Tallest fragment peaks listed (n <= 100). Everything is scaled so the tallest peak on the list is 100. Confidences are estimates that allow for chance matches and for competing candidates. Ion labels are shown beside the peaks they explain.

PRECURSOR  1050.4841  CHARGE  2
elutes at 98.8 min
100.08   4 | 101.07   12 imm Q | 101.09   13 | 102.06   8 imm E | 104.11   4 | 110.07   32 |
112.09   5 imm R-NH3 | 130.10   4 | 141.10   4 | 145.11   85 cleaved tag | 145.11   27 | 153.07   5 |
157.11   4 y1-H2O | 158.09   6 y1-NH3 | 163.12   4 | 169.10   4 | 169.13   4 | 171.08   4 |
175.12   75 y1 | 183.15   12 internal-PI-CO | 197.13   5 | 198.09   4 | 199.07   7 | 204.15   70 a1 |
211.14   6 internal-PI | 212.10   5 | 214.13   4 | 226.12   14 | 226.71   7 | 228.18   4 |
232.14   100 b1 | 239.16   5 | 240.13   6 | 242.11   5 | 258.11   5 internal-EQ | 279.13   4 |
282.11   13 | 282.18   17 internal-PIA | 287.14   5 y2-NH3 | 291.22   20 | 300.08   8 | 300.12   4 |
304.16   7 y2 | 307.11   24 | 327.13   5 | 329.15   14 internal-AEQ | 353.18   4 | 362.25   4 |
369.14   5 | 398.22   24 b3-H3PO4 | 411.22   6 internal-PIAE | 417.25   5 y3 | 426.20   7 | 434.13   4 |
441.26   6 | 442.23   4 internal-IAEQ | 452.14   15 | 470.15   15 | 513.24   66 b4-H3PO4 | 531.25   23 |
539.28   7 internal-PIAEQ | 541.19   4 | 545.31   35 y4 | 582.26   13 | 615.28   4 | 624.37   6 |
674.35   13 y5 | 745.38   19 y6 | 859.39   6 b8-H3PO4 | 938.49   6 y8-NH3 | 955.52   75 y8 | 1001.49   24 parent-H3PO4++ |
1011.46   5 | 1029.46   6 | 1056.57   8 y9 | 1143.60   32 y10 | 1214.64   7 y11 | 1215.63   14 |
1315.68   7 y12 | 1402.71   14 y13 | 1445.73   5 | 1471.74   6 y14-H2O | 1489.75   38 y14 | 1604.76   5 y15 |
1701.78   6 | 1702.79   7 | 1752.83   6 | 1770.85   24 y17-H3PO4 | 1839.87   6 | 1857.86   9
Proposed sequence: (+144.10)-SPS(+79.97)DSSTASTPIAEQIER
Assignment confidence: fair, 80%
Competing matches: (+144.10)-SPSDS(+79.97)STASTPIAEQIER, speculative, 20%
Species: Mus musculus

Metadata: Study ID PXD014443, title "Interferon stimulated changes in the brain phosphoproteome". The biological source of the sample is Mus musculus. The sample: material: primary astrocytes; extract: singly phosphorylated peptides; fraction: 2. The protease here was trypsin. Acquisition instrument: Q Exactive.